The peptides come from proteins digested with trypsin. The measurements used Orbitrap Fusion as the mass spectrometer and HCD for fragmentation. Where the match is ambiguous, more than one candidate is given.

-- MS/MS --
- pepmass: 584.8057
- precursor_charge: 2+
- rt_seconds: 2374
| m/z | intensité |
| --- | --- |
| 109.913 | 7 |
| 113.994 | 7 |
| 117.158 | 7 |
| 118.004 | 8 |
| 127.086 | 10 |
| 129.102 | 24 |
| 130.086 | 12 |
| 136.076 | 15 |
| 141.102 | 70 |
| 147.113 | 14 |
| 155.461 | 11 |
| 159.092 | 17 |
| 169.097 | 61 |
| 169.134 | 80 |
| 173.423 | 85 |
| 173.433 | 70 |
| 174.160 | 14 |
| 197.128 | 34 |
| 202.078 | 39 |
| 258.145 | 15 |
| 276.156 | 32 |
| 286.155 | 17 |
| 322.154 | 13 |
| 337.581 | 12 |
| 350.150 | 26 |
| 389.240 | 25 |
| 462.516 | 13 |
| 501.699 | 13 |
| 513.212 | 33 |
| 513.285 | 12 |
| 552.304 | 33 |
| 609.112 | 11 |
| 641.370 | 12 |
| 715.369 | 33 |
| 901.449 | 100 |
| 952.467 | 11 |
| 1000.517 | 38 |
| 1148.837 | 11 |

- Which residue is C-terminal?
  Lysine (K).

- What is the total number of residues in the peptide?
  Residue count: 9.

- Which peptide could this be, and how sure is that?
  APVWYYIEK (confidence 0.99)

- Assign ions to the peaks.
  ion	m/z
y1-H2O	129.102
y1-NH3	130.086
immonium Y	136.076
a2	141.102
y1	147.113
immonium W	159.092
b2	169.097
int. PV-CO	169.134
int. PV	197.128
y2-H2O	258.145
y2	276.156
int. VW	286.155
int. WY-CO	322.154
int. WY	350.150
y3	389.240
int. WYY	513.212
y4	552.304
y5	715.369
y6	901.449
y7	1000.517

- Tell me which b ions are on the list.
  b2.

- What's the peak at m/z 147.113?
  m/z 147.113 is identified as y1, representing the last residue (K), charge 1+.

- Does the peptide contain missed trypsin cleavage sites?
  No site was missed.

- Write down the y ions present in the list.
  y1, y2, y3, y4, y5, y6 and y7.